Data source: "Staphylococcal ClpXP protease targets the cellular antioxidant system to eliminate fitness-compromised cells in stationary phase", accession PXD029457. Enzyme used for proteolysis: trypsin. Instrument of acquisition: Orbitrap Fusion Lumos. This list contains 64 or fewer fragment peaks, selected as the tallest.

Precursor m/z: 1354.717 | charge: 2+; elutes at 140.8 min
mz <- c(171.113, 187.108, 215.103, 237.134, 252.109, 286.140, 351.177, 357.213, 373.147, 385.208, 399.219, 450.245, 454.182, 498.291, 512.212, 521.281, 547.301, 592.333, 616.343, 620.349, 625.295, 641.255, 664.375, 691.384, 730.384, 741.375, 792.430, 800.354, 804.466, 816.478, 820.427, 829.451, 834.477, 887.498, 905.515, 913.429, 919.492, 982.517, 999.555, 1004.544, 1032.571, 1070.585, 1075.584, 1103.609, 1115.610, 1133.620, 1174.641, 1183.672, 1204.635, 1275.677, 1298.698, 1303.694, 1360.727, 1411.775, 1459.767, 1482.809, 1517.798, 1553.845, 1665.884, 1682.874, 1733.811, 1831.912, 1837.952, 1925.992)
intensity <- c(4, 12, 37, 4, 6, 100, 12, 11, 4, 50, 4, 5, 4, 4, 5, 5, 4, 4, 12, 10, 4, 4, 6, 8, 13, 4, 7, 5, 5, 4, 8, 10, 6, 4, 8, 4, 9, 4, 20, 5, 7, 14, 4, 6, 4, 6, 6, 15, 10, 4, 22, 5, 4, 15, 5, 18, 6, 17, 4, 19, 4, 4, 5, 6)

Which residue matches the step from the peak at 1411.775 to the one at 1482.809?
Peak-to-peak difference 71.034; matches alanine (A), residue mass 71.037.

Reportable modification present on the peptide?
Nope.

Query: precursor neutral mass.
Multiplying (m/z − 1.00728) by 2 gives a neutral mass of 2707.419 Da.

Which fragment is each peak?
616.343 [y5], 730.384 [y6 +N], 829.451 [y7 +V], 999.555 [y9 +GI], 1070.585 [y10 +A], 1183.672 [y11 +L], 1298.698 [y12 +D], 1411.775 [y13 +I], 1482.809 [y14 +A], 1553.845 [y15 +A], 1682.874 [y16 +E], 1925.992 [y19 +SGV], 215.103 [b2 +DV], 286.140 [b3 +A], 385.208 [b4 +V], 498.291 [b5 +I], 982.517 [y9-NH3], 1665.884 [y16-NH3], 187.108 [a2], 357.213 [a4], 171.113 [int. VA], 237.134 [int. HV], 252.109 [int. NH], 351.177 [int. VNH], 450.245 [int. VNHV]

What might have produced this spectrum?
DVAVIGGGNSGVEAAIDLAGIVNHVTLF
P(correct): 0.99

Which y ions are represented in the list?
y5, y6, y7, y9, y10, y11, y12, y13, y14, y15, y16 and y19.

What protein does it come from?
Alkyl hydroperoxide reductase subunit F (ahpF, P66012), residues 347 to 374.

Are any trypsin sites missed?
No, none.